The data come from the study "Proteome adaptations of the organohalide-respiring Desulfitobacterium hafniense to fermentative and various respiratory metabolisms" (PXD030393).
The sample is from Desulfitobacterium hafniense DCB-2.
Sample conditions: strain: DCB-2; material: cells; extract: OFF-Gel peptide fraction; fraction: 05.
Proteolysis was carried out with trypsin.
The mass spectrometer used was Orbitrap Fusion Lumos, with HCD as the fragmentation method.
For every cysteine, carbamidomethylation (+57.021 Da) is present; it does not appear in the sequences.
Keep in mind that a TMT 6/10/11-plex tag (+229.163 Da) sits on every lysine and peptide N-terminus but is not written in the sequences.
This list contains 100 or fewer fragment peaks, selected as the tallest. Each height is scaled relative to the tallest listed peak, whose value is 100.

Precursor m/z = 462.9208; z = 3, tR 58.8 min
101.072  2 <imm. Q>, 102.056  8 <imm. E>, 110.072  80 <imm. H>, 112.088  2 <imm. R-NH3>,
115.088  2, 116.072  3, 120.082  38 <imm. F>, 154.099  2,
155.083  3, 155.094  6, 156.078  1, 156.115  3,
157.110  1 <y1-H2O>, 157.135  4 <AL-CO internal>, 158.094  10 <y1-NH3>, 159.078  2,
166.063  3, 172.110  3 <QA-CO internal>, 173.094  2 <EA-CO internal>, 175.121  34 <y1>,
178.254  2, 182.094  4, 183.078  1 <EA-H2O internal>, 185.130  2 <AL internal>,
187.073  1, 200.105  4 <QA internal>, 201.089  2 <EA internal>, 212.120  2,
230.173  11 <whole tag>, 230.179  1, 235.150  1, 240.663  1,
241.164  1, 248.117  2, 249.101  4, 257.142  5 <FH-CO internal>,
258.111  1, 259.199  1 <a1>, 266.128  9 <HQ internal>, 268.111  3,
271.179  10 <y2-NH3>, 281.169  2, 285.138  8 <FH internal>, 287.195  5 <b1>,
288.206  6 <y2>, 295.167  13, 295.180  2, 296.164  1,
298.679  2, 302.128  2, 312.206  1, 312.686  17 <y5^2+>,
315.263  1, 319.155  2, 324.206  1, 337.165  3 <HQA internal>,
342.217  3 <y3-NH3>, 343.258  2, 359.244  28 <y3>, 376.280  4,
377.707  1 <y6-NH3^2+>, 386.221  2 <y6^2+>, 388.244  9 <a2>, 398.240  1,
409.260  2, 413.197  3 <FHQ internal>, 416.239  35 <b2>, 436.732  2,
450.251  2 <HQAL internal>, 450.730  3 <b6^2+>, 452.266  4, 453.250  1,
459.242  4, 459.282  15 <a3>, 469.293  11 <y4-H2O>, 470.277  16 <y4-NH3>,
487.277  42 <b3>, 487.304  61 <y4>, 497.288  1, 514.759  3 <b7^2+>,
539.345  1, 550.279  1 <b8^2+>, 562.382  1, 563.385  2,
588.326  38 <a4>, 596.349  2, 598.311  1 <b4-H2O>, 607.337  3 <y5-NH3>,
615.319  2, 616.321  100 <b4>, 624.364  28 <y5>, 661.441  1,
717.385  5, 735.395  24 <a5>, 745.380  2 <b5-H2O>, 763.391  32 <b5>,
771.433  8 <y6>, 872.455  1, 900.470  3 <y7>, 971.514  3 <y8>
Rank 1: GEAEFHQALR
Estimated probability: 99%
Runners-up: -
Modified residues: only the fixed ones | Calculated monoisotopic mass: 1385.7255 Da | Bonds covered: 9 of 9 | Protein: Glutamate dehydrogenase (Dhaf_4852, B8G0B1) | Protein positions: 17-26 | Observed mass: 1385.741 Da